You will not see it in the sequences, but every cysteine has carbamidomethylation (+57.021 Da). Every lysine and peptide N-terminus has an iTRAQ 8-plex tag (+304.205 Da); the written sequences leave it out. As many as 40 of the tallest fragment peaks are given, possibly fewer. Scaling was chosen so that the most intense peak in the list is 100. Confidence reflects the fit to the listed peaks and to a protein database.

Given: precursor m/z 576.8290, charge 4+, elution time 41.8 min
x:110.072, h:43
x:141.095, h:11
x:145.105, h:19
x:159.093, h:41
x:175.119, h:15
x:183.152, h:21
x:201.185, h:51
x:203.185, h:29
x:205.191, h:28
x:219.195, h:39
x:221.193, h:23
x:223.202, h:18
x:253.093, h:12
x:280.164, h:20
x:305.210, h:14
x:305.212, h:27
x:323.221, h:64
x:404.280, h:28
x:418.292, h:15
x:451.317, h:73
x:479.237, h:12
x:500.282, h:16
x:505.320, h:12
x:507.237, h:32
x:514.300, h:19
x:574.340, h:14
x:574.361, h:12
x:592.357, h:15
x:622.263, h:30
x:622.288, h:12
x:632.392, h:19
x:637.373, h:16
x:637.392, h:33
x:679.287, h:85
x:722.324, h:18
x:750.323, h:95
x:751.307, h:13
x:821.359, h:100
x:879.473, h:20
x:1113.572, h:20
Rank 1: LSSLIILM(ox)PHHVEPLER, 90%
Error: -4.7 ppm
Backbone bonds with an ion: 7 of 16
Source protein: Serpin H1 (SERPINH1, A0ABI7YBK5)
Residues: 322-338
Taxon: Felis catus
Assigned peaks: immonium H at 110.072, y_1 at 175.119, tag ion at 305.210, b_1 at 418.292, b_2 at 505.320, y_4 at 514.300, b_3-H2O at 574.340, b_3 at 592.357, y_10-NH3++ at 622.288, y_7 at 879.473, y_9 at 1113.572

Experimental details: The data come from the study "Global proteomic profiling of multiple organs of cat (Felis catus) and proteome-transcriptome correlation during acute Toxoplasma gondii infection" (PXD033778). Taxonomy: Felis catus. Sample details: time: 7 days post-infection. The proteins underwent trypsin digestion. The spectra were recorded on TripleTOF 5600.